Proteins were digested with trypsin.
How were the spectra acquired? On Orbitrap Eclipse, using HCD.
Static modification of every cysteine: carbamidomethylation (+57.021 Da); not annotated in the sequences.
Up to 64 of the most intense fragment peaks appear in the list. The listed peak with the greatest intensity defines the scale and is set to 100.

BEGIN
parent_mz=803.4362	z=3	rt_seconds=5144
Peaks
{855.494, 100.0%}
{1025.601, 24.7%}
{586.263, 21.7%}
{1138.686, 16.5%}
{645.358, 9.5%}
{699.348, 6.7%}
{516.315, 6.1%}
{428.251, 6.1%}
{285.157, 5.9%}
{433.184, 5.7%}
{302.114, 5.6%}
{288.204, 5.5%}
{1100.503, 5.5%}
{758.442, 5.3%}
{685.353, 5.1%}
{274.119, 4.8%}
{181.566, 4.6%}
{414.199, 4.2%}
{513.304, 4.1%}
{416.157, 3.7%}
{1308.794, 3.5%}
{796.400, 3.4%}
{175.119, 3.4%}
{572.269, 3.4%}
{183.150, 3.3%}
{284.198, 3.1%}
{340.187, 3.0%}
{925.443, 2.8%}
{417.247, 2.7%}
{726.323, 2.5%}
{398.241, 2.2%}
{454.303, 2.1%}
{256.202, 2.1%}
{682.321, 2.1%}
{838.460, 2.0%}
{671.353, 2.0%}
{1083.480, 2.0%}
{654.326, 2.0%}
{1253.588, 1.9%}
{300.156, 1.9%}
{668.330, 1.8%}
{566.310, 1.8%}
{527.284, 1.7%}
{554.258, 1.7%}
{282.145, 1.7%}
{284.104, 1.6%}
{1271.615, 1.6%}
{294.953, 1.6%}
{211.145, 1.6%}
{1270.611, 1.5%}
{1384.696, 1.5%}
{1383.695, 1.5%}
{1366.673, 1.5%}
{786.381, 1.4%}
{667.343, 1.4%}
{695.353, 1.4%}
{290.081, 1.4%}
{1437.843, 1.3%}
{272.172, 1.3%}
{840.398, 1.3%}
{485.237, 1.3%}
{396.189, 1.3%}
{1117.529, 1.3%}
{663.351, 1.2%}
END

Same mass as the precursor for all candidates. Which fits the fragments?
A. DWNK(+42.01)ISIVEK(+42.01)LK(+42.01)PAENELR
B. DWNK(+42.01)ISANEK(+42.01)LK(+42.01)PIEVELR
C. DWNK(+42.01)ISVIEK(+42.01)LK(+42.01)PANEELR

Option B.

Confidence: 90%
Peaks accounted for: 855.49 is y7, 1025.60 is y8, 586.26 is b4, 1138.69 is y9, 645.36 is y5, 699.35 is b5, 516.32 is y4, 428.25 is y7++, 285.16 is internal NK(+42.01), 302.11 is b2, 288.20 is y2, 1100.50 is b9, 758.44 is y6, 274.12 is a2, 414.20 is internal NEK(+42.01), 513.30 is y8++, 416.16 is b3, 1308.79 is y10, 175.12 is y1, 183.15 is internal PI-CO, 284.20 is internal K(+42.01)I, 340.19 is internal PIE, 417.25 is y3, 398.24 is internal NK(+42.01)I, 454.30 is internal K(+42.01)LK(+42.01), 256.20 is internal K(+42.01)I-CO, 682.32 is b5-NH3, 671.35 is a5, 1083.48 is b9-NH3, 1253.59 is b10-NH3, 300.16 is internal EK(+42.01), 527.28 is internal NEK(+42.01)L, 282.15 is internal EK(+42.01)-H2O, 284.10 is b2-H2O, 1271.62 is b10 iso1, 211.15 is internal PI, 1270.61 is b10, 1384.70 is b11 iso1, 1383.70 is b11, 1366.67 is b11-NH3, 786.38 is b6, 1437.84 is y11, 840.40 is b7-NH3, 485.24 is internal ANEK(+42.01), 396.19 is internal NEK(+42.01)-H2O